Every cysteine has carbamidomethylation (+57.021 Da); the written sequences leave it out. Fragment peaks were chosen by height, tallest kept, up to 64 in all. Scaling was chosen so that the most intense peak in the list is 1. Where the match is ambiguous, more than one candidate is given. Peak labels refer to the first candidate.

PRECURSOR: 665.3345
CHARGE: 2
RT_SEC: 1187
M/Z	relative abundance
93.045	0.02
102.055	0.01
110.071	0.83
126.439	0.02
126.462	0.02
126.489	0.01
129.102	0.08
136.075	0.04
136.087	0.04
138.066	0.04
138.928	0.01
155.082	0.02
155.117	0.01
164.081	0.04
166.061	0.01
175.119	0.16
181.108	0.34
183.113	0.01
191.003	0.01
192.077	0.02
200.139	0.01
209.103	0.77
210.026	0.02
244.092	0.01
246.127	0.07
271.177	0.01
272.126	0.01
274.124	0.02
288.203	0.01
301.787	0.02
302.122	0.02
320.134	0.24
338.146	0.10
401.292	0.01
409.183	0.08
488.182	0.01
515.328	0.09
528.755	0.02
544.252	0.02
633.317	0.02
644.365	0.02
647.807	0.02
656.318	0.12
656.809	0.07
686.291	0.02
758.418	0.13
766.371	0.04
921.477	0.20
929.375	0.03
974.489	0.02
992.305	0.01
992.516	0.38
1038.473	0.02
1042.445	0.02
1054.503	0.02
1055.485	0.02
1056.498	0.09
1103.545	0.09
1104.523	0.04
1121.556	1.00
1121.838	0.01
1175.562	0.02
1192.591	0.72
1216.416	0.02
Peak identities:
imm(E): 102.055
imm(H): 110.071
imm(Y): 136.075
y1: 175.119
a2: 181.108
b2: 209.103
int NE: 244.092
y2-NH3: 271.177
int AEA: 272.126
y2: 288.203
b3-H2O: 320.134
b3: 338.146
b4: 409.183
y4: 515.328
y5: 644.365
prec-H2O^2+: 656.318
prec-NH3^2+: 656.809
b6: 686.291
y6: 758.418
y7: 921.477
b8: 929.375
y8: 992.516
b9: 1042.445
y9-H2O: 1103.545
y9-NH3: 1104.523
y9: 1121.556
y10-NH3: 1175.562
y10: 1192.591
Best hit: HAEAYNENLIR
Reliability: 99%
Other candidates: none in contention
Modified residues: none
Chemical formula: C57H88N18O19
Calculated mass: 1328.6473 Da
Error: +5.4 ppm
Matched intensity: 86%
Backbone bonds with an ion: 10 of 10
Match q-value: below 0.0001
Residues whose order the peaks leave open: none

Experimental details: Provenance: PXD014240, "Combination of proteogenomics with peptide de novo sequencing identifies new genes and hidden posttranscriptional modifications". The sample was sourced from Sordaria macrospora. Recorded for this sample: strain: R19027 (wild type); genotype: wild type; genome: PRJNA391581; material: mycelium; time: 7 days; medium: BMM liquid medium; method: trypsin digestion, pH 8. Digestion: trypsin.